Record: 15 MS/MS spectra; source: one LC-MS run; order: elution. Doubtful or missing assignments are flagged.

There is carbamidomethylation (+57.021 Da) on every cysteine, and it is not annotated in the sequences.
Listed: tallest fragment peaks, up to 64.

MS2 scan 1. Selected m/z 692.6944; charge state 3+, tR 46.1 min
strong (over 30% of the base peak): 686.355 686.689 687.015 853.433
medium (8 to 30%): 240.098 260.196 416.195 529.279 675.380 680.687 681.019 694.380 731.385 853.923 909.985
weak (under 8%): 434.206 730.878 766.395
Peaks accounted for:
m/z 730.878: y13++
m/z 766.395: y14++
m/z 853.433: y16++
m/z 909.985: y17++
m/z 240.098: b2-NH3
m/z 686.355: precursor-H2O+++
m/z 686.689: precursor-NH3+++
m/z 731.385: y13++ 13C
Matches: {"QQLSSAPKETSDSQKELAK as its M+1 isotope": "toss-up"}

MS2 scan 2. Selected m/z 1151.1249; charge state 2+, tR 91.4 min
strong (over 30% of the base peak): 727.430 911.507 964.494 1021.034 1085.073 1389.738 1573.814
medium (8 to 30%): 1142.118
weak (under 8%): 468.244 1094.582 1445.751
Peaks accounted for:
m/z 727.430: y6
m/z 1389.738: y12
m/z 911.507: b9
m/z 1445.751: b14
m/z 1573.814: b15
m/z 964.494: b18++
m/z 1021.034: b19++
m/z 1085.073: b20++
m/z 1142.118: precursor-NH3++
m/z 468.244: internal-PQEL
Matches: {"LKVYAGAAHPHTAQQPQELKI as its M+1 isotope": "likely"}

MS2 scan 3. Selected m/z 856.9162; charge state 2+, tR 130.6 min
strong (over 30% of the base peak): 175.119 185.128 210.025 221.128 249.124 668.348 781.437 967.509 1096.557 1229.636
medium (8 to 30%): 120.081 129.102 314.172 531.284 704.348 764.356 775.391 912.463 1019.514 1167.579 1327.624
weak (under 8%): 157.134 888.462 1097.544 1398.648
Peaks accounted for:
m/z 175.119: y1
m/z 531.284: y4
m/z 668.348: y5
m/z 781.437: y6
m/z 967.509: y7
m/z 1096.557: y8
m/z 1167.579: y9
m/z 1327.624: y10
m/z 1398.648: y11
m/z 764.356: y12++
m/z 185.128: b2
m/z 314.172: b3
m/z 157.134: a2
Matches: {"LAEACAEWLHEQVR as its M+1 isotope": "near certain"}

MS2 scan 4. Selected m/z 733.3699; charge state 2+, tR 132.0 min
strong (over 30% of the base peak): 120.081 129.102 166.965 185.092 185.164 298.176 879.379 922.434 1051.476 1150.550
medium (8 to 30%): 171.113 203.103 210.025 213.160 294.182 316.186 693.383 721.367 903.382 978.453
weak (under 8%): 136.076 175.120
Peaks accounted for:
m/z 175.120: y1
m/z 922.434: y9
m/z 1051.476: y10
m/z 1150.550: y11
m/z 203.103: b2
m/z 316.186: b3
m/z 185.092: b2-H2O
m/z 298.176: b3-H2O
m/z 171.113: internal-GL
m/z 185.164: internal-LV-CO
m/z 213.160: internal-LV
m/z 120.081: imm. F
Matches: {"TTLVEGGN[Deamidated]GLSNFR": "likely", "TTLVEGGNGLSN[Deamidated]FR": "long shot"}
Positional isomers that this scan does not fully resolve.

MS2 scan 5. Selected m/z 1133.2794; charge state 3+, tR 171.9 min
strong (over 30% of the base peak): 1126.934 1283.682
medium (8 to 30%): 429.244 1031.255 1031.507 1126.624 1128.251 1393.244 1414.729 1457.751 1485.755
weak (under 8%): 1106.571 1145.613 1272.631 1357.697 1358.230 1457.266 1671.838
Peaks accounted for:
m/z 429.244: y4
m/z 1283.682: y11
m/z 1414.729: y12
m/z 1485.755: y13
m/z 1671.838: y14
m/z 1106.571: y19-NH3++
m/z 1126.934: precursor-NH3+++
Matches: {"QLLKEAGIKEGTEITLWAMPVQRPYNPNAK as its M+2 isotope": "toss-up"}

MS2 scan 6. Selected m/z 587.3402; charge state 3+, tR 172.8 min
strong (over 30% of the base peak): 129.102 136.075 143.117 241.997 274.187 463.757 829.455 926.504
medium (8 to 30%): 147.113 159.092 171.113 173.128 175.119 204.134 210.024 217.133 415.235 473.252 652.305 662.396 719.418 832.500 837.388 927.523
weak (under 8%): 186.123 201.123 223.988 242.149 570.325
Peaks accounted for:
m/z 147.113: y1
m/z 204.134: y2
m/z 829.455: y7
m/z 415.235: y7++
m/z 926.504: y8
m/z 463.757: y8++
m/z 171.113: b2
m/z 242.149: b3
m/z 662.396: b7
m/z 719.418: b8
m/z 832.500: b9
m/z 129.102: y1-H2O
m/z 186.123: y2-H2O
m/z 201.123: y4-NH3++
m/z 143.117: a2
m/z 159.092: imm. W
Matches: {"GIALVHAGIPPQWTLGK as its M+2 isotope": "near certain"}

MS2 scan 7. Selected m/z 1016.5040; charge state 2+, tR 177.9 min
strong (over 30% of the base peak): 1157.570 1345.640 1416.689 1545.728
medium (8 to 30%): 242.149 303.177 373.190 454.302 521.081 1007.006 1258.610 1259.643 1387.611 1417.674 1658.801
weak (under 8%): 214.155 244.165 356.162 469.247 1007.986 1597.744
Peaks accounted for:
m/z 303.177: y3
m/z 1157.570: y10
m/z 1258.610: y11
m/z 1345.640: y12
m/z 1416.689: y13
m/z 1545.728: y14
m/z 1658.801: y15
m/z 242.149: b2
m/z 373.190: b3
m/z 356.162: b3-NH3
m/z 469.247: b4-NH3
m/z 214.155: a2
m/z 1007.006: precursor-H2O++
Matches: {"QLMIEASTPLCQLQDAGR as its M+1 isotope": "very likely"}

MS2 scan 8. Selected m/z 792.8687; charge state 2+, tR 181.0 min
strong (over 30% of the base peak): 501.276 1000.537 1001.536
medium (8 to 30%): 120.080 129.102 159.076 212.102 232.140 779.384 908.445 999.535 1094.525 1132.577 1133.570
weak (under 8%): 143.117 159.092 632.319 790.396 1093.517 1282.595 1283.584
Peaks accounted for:
m/z 232.140: y2
m/z 501.276: y5
m/z 632.319: y6
m/z 779.384: y7
m/z 1093.517: y9
m/z 159.076: b2
m/z 212.102: b3-H2O
m/z 120.080: imm. F
m/z 159.092: imm. W
m/z 1094.525: y9 13C
Matches: {"ASAAGMWQFMPATGR as its M+3 isotope": "very likely"}

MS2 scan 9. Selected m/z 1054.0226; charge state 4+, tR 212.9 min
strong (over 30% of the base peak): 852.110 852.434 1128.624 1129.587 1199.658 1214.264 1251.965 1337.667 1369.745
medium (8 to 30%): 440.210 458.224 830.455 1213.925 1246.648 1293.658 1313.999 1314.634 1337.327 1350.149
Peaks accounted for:
m/z 830.455: y7
m/z 1128.624: y10
m/z 1199.658: y11
m/z 1369.745: y13
m/z 1293.658: y24++
m/z 1214.264: y34+++
m/z 1251.965: y35+++
m/z 1313.999: y37+++
m/z 1337.667: y38+++
m/z 458.224: b5
m/z 440.210: b5-H2O
Matches: {"TVAGEIGSSTM[Oxidation]PHKVNPIDFEN[Deamidated]SEGNLGIANALFQHLASK as its M+2 isotope": "long shot", "TVAGEIGSSTM[Oxidation]PHKVN[Deamidated]PIDFENSEGNLGIANALFQHLASK as its M+2 isotope": "long shot", "TVAGEIGSSTM[Oxidation]PHKVNPIDFENSEGN[Deamidated]LGIANALFQHLASK as its M+2 isotope": "long shot"}

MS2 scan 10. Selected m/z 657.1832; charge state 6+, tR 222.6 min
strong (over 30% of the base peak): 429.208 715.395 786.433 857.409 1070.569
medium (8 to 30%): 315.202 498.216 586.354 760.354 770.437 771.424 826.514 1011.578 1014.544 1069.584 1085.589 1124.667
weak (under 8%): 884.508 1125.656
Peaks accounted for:
m/z 760.354: y7
m/z 857.409: y8
m/z 429.208: y8++
m/z 1011.578: b10
m/z 1124.667: b11
m/z 498.216: internal-PEGVD
Matches: {"IAITEANKLGIPVIGVVDTNSSPEGVDYIIPGNDDAIR as its M+2 isotope": "toss-up"}

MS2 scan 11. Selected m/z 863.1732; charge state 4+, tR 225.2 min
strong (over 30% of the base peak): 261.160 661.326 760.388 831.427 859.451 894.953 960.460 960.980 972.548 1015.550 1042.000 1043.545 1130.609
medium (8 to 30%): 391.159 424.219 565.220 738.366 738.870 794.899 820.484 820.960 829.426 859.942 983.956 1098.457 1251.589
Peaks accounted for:
m/z 661.326: y5
m/z 760.388: y6
m/z 859.451: y7
m/z 972.548: y8
m/z 1130.609: y10
m/z 738.366: y13++
m/z 794.899: y14++
m/z 894.953: y16++
m/z 960.460: y17++
m/z 1042.000: y18++
m/z 261.160: b2
m/z 424.219: b3
m/z 1251.589: b11
m/z 738.870: y13++ 13C
Matches: {"FIYVTEQSPEGLYMAEIDTESALVVDDKQR as its M+3 isotope": "very likely"}

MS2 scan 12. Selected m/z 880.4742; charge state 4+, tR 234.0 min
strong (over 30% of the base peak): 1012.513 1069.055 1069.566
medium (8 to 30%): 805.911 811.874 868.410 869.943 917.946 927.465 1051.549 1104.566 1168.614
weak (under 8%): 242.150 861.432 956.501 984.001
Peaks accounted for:
m/z 805.911: y14++
m/z 869.943: y15++
m/z 927.465: y16++
m/z 984.001: y17++
m/z 1012.513: y18++
m/z 1069.055: y19++
m/z 1104.566: y20++
m/z 1168.614: y21++
m/z 956.501: b11
m/z 861.432: y15-NH3++
m/z 242.150: internal-LQ
m/z 1069.566: y19++ 13C
Matches: {"IVLSAGAGTEGLLQALGLDQPAMQTRPLHMVMAK as its M+1 isotope": "very likely"}

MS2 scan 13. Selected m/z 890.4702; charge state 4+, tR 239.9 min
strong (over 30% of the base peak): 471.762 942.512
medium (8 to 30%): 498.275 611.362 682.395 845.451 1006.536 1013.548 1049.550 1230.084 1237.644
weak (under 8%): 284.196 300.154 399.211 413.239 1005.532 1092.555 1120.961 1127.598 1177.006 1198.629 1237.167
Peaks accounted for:
m/z 399.211: y3
m/z 498.275: y4
m/z 611.362: y5
m/z 682.395: y6
m/z 845.451: y7
m/z 942.512: y8
m/z 471.762: y8++
m/z 1013.548: y9
m/z 1127.598: y10
m/z 1198.629: y11
m/z 1237.167: y21++
m/z 1005.532: y26+++
m/z 284.196: b3
m/z 413.239: b4
m/z 300.154: internal-GLE
Matches: {"LGLEMTAQQIYSLLHKEYLQANAPYALVSHR as its M+1 isotope": "very likely"}

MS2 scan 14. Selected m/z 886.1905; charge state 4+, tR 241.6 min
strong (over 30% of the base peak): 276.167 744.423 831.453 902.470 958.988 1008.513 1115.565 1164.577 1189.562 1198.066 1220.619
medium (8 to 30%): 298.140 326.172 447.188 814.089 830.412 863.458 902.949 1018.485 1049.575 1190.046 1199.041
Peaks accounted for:
m/z 276.167: y2
m/z 326.172: y5++
m/z 1189.562: y9
m/z 830.412: y15++
m/z 1018.485: y18++
m/z 1198.066: y22++
m/z 863.458: b8
Matches: {"TLGYDTLVIAVGSNTNDFGTLGAAQHCLFLDTR as its M+1 isotope": "toss-up"}

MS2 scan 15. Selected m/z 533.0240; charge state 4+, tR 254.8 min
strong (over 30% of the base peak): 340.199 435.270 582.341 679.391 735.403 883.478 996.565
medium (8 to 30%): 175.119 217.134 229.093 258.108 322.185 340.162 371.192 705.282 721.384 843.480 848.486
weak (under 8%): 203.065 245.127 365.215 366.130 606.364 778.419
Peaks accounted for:
m/z 175.119: y1
m/z 322.185: y2
m/z 435.270: y3
m/z 582.341: y4
m/z 679.391: y5
m/z 340.199: y5++
m/z 883.478: y7
m/z 996.565: y8
m/z 203.065: b2
m/z 366.130: b3
m/z 705.282: b6
m/z 217.134: internal-FP-CO
m/z 229.093: internal-NN
m/z 245.127: internal-FP
m/z 340.162: internal-PNQ
Matches: {"SDYPNQVNNVLGFPFIFR as its M+2 isotope": "near certain"}

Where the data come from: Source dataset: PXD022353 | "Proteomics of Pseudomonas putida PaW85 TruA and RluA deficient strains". Sample origin: Pseudomonas putida KT2440. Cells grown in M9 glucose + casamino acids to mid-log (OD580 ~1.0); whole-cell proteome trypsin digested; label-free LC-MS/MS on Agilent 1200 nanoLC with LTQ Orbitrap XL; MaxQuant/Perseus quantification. For digestion, trypsin was used. The instrument was LTQ Orbitrap XL.